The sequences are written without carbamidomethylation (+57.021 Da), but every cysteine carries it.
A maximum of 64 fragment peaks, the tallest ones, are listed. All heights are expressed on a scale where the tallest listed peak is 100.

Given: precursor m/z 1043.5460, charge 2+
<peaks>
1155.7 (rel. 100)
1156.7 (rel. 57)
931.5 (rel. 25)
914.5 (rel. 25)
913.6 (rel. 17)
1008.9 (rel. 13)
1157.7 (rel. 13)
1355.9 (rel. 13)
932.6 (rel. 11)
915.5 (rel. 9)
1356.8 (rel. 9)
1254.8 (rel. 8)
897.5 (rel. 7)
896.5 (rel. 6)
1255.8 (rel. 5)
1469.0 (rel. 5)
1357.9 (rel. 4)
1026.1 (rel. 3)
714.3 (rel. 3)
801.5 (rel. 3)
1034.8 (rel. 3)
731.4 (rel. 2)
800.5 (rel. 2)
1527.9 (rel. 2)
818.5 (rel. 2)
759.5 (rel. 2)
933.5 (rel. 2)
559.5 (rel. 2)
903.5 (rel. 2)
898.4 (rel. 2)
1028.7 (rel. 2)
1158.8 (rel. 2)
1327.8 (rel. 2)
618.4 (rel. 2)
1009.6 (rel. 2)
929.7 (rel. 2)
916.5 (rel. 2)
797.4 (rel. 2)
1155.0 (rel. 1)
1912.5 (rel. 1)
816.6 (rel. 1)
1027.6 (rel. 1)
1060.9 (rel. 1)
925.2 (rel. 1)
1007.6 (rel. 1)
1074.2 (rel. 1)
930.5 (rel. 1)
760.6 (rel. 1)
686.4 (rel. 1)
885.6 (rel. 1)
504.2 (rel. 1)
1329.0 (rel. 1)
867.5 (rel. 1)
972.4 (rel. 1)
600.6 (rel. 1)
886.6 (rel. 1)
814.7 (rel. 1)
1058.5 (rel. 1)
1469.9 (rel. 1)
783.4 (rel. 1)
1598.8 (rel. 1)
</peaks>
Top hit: INNM[+15.9949]EITVPEGITVLEAAR
Match confidence: 90%
Modified residues: oxidation on M4 | Formula: C89H152N24O31S | Theoretical neutral mass: 2085.0776 Da | Precursor error: -0.1 ppm | Matched intensity: 77% | Cleavages seen: 7 of 18 | Neutral mass: 2085.077 Da | Order not fixed by the main ion series: I1-E5, E10-I12, T13-V14, L15-R19
Fragment assignments:
<peaks>
1155.7 (rel. 100) (y11)
1156.7 (rel. 57) (y11 isotope)
931.5 (rel. 25) (b8)
914.5 (rel. 25) (b8-NH3)
913.6 (rel. 17) (b8-H2O)
1008.9 (rel. 13) (none)
1157.7 (rel. 13) (none)
1355.9 (rel. 13) (y13)
932.6 (rel. 11) (b8 isotope)
915.5 (rel. 9) (b8-NH3 isotope)
1356.8 (rel. 9) (y13 isotope)
1254.8 (rel. 8) (y12)
897.5 (rel. 7) (none)
896.5 (rel. 6) (none)
1255.8 (rel. 5) (y12 isotope)
1469.0 (rel. 5) (y14)
1357.9 (rel. 4) (none)
1026.1 (rel. 3) (none)
714.3 (rel. 3) (b6-NH3)
801.5 (rel. 3) (none)
1034.8 (rel. 3) (prec-H2O^2)
731.4 (rel. 2) (b6)
800.5 (rel. 2) (none)
1527.9 (rel. 2) (b14)
818.5 (rel. 2) (none)
759.5 (rel. 2) (y7)
933.5 (rel. 2) (none)
559.5 (rel. 2) (y5)
903.5 (rel. 2) (a8)
898.4 (rel. 2) (none)
1028.7 (rel. 2) (b9)
1158.8 (rel. 2) (none)
1327.8 (rel. 2) (b12)
618.4 (rel. 2) (b5)
1009.6 (rel. 2) (none)
929.7 (rel. 2) (none)
916.5 (rel. 2) (none)
797.4 (rel. 2) (none)
1155.0 (rel. 1) (none)
1912.5 (rel. 1) (none)
816.6 (rel. 1) (none)
1027.6 (rel. 1) (none)
1060.9 (rel. 1) (none)
925.2 (rel. 1) (none)
1007.6 (rel. 1) (none)
1074.2 (rel. 1) (none)
930.5 (rel. 1) (none)
760.6 (rel. 1) (y7 isotope)
686.4 (rel. 1) (none)
885.6 (rel. 1) (none)
504.2 (rel. 1) (none)
1329.0 (rel. 1) (b12 isotope)
867.5 (rel. 1) (none)
972.4 (rel. 1) (none)
600.6 (rel. 1) (none)
886.6 (rel. 1) (none)
814.7 (rel. 1) (none)
1058.5 (rel. 1) (none)
1469.9 (rel. 1) (y14 isotope)
783.4 (rel. 1) (none)
1598.8 (rel. 1) (none)
</peaks>

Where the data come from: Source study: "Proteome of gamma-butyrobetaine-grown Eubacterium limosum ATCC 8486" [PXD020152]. Source organism: Eubacterium limosum. Conditions of this sample: strain: ATCC 8486; genome: CP019962.1; material: cells; treatment: gamma-butyrobetaine as growth substrate; dose: 50 mM; medium: defined anaerobic low salt medium. Proteins were cut into peptides with trypsin. Mass spectrometer: Orbitrap Fusion. Expect fragment mass errors of up to 0.5 m/z.